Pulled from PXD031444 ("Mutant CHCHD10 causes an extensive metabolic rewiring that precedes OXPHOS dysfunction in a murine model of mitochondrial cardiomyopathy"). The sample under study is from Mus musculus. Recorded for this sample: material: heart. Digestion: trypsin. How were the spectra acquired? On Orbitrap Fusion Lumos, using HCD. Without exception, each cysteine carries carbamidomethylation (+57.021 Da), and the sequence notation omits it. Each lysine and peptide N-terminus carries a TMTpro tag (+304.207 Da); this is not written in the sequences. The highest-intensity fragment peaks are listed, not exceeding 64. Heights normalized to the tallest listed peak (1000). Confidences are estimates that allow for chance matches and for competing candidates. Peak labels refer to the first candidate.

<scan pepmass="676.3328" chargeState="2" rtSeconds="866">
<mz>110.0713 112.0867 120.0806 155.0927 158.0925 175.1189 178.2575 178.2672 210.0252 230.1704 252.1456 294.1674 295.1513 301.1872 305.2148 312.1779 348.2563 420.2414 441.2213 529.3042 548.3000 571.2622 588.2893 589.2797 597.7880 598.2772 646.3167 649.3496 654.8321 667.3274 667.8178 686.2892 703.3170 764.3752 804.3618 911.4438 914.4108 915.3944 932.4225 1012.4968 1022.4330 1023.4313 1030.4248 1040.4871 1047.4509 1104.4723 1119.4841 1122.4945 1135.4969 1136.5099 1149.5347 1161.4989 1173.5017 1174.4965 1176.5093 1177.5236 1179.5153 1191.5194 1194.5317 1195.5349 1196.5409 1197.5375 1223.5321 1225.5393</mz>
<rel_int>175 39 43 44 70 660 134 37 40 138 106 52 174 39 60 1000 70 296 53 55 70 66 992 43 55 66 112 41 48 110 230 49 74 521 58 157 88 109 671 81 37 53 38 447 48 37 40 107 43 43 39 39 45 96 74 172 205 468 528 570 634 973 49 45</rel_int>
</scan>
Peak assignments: 175.12 y1+ | 312.18 y2+ | 441.22 y3+ | 588.29 y4+ | 703.32 y5+ | 804.36 y6+ | 932.42 y7+ | 420.24 b1+ | 548.30 b2+ | 649.35 b3+ | 764.38 b4+ | 911.44 b5+ | 1040.49 b6+ | 589.28 b7++ | 158.09 y1-NH3+ | 294.17 y2-H2O+ | 295.15 y2-NH3+ | 571.26 y4-NH3+ | 686.29 y5-NH3+ | 914.41 y7-H2O+ | 915.39 y7-NH3+ | 1012.50 a6+ | 667.33 precursor-H2O++ | 667.82 precursor-NH3++ | 110.07 imm H | 112.09 imm R-NH3 | 120.08 imm F | 305.21 intact tag
Best match: DQTDFEHR (very strong)
Monoisotopic mass: 1350.6489 Da
Precursor error: +1.6 ppm
Backbone bonds with an ion: 7 of 7
Taxon: Mus musculus
Stretches of unproven order: none